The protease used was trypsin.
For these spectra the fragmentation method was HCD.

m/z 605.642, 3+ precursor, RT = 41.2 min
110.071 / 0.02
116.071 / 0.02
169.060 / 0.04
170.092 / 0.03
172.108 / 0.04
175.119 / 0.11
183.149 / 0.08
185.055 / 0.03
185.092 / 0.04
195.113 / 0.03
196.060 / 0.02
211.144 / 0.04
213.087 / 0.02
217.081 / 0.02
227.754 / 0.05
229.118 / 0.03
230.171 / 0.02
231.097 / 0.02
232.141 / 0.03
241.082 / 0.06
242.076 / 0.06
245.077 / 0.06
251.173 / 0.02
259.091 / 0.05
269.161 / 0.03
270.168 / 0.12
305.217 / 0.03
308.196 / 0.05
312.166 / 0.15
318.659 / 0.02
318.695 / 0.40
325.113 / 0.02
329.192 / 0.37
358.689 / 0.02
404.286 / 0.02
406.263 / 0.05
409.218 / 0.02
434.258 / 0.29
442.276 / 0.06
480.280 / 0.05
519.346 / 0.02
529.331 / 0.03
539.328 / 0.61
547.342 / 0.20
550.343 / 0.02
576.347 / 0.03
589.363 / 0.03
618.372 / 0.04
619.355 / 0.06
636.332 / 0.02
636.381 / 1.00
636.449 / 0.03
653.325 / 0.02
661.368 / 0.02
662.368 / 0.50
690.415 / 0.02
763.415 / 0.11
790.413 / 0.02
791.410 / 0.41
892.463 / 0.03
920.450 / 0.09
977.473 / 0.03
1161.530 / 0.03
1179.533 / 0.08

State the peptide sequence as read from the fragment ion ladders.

Precursor at m/z 605.642 and 3+, hence neutral mass 1813.904 Da.

Take water plus a proton (19.018) as the start and read the y series from the C-terminus:
y1 175.119: +156.101 = R
y2 232.141: +57.022 = G
y3 329.192: +97.051 = P
y4 442.276: +113.084 = L/I
y5 539.328: +97.052 = P
y6 636.381: +97.053 = P
Mass difference, last y ion to MH+: 1178.53 = a gap, left open

b series, reading in from the N-terminus, initial value a proton (1.007):
b1 434.258: +433.251 = E with the terminal +304.21
b2 547.342: +113.084 = L/I
b3 662.368: +115.026 = D
b4 791.410: +129.042 = E
b5 920.450: +129.040 = E
b6 977.473: +57.023 = G
b8 1179.533: +202.060 = a gap consistent with A + M, or D + S

Reading, N- to C-terminus: (tmtpro)-ELDEEG{202.060}PPLPGR (unresolved stretches are given as masses). Mass does not tell L from I, so L stands for either.

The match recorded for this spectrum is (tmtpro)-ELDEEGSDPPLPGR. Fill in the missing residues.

202.060: SD, 202.059 by calculation
Total: 1813.902 Da calculated, 1813.904 Da from the precursor.

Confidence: 99%
Identified fragments: 175.119 [y1]; 232.141 [y2]; 329.192 [y3]; 442.276 [y4]; 539.328 [y5]; 270.168 [y5++]; 636.381 [y6]; 318.695 [y6++]; 434.258 [b1]; 547.342 [b2]; 662.368 [b3]; 791.410 [b4]; 920.450 [b5]; 977.473 [b6]; 1179.533 [b8]; 312.166 [y3-NH3]; 619.355 [y6-NH3]; 529.331 [b2-H2O]; 1161.530 [b8-H2O]; 406.263 [a1]; 519.346 [a2]; 763.415 [a4]; 892.463 [a5]; 183.149 [int PL-CO]; 185.092 [int DP-CO]; 195.113 [int PP]; 211.144 [int PL]; 213.087 [int DP]; 217.081 [int DE-CO]; 229.118 [int LD]; 231.097 [int EE-CO]; 241.082 [int EE-H2O]; 245.077 [int DE]; 259.091 [int EE]; 308.196 [int PPL]; 305.217 [whole tag]